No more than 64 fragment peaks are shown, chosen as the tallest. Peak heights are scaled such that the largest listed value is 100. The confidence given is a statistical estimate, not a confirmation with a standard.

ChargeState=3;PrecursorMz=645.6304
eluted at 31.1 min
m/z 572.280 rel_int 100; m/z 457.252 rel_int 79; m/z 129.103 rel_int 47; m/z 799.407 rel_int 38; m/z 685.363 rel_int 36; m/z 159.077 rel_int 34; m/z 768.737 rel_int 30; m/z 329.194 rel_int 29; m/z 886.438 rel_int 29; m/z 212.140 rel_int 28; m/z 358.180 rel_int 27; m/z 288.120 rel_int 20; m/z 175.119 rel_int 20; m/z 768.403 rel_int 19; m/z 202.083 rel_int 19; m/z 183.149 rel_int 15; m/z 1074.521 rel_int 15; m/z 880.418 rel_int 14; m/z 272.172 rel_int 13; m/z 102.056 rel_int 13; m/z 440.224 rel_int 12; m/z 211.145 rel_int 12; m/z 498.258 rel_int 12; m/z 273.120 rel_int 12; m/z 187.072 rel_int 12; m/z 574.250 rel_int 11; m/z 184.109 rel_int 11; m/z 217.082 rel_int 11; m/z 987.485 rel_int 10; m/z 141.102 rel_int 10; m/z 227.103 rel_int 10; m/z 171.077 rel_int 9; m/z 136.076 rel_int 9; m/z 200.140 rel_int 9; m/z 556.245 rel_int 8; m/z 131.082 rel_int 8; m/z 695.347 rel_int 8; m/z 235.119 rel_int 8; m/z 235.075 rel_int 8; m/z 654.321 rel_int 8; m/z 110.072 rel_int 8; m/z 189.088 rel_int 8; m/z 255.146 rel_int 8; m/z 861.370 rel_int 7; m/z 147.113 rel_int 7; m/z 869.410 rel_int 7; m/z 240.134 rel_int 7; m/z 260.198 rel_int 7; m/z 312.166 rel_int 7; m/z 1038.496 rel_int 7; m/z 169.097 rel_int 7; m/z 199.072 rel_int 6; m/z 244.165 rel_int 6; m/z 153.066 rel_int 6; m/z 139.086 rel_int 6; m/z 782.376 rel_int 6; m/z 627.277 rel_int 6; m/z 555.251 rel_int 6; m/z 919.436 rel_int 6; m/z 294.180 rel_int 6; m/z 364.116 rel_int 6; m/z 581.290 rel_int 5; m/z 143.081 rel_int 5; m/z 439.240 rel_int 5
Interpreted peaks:
y1	175.119
y2	272.172
y3	329.194
y4	457.252
y5	572.280
y6	685.363
y7	799.407
y8	886.438
y9	987.485
y10	1074.521
b2	159.077
b3	288.120
b5	498.258
b8	861.370
y2-17	255.146
y3-17	312.166
y4-18	439.240
y4-17	440.224
y5-17	555.251
y7-17	782.376
y8-17	869.410
b6-64	581.290
b6-18	627.277
a2	131.082
int ST-18	171.077
int PL-28	183.149
int GE	187.072
int ST	189.088
int SE-18	199.072
int SN	202.083
int PL	211.145
int SE	217.082
int EP	227.103
int M[Oxidation]S	235.075
int PLM[Oxidation]	358.180
int M[Oxidation]SE	364.116
E immonium	102.056
Call: TGEPLM[Oxidation]SESTSNIDQGPR
Probability: 99%
Chemical formula: C77H127N23O33S | Precursor error: +0.3 ppm | Protein: Bromodomain adjacent to zinc finger domain protein 1A (BAZ1A, Q9NRL2) | Residues: 859-876 | Taxon: Homo sapiens | Measured neutral mass: 1933.869 Da | Order not fixed by the main ion series: T1-G2, P4-L5, M6-E8

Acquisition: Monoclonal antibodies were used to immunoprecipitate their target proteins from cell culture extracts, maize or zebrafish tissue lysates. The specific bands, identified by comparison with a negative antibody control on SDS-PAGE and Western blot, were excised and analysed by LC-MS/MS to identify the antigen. Sample conditions: material: SDS-PAGE gel band of immunoprecipitate; treatment: immunoprecipitation with monoclonal antibody; extract: antibody pull-down, in-gel digest. The digest was prepared with trypsin. Fragmentation was done with HCD.